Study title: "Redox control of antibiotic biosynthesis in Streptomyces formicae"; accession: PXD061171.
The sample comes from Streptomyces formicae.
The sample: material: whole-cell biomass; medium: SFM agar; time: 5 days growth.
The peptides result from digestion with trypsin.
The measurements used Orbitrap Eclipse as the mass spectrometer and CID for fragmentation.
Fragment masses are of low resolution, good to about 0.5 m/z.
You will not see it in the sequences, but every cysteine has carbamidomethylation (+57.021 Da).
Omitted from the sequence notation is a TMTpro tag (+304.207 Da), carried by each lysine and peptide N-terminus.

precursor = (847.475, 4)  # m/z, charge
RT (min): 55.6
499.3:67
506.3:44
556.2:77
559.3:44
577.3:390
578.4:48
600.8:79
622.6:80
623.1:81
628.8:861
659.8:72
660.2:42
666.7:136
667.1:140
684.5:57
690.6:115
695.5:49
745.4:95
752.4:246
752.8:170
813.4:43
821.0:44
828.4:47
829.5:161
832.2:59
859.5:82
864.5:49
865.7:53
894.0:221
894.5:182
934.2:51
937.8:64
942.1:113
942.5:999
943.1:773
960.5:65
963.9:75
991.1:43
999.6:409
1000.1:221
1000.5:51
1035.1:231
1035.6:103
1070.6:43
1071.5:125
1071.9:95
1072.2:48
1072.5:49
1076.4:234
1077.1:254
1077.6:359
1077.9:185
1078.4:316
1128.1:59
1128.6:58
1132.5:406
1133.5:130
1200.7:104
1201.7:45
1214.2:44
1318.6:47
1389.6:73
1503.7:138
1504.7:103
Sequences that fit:
  NSAPANTGDWANPPGKPATKPVQR - near certain, 99%
Modified residues: only the fixed ones; Chemical formula: C131[13C]21H243N37[15N]6O43; Calculated monoisotopic mass: 3385.8677 Da; Matched intensity: 54%; Bond coverage: 13 of 23; Source protein: Orf21, putative lipoprotein (KY5_7654c, A0A291QM97); Residues: 81-104; Observed mass: 3385.871 Da; Stretches of unproven order: N1-S2, P4-A5, G8-D9, P14-K16, P17-K20, P21-Q23
Assigned peaks: 499.3 = y4, 506.3 = b2, 559.3 = b3-H2O, 577.3 = b3, 578.4 = b3 13C, 600.8 = y8++, 628.8 = y12+++, 667.1 = y13+++, 690.6 = y14+++, 745.4 = b5, 752.4 = b12++, 859.5 = b6, 894.0 = y11++, 942.5 = y12++ or b7-H2O, 960.5 = b7, 999.6 = y13++, 1035.1 = y14++, 1071.9 = b23+++, 1128.1 = y15++, 1132.5 = b9, 1133.5 = b9 13C, 1200.7 = y8, 1201.7 = y8 13C, 1214.2 = y17++, 1318.6 = b10, 1389.6 = b11, 1503.7 = b12, 1504.7 = b12 13C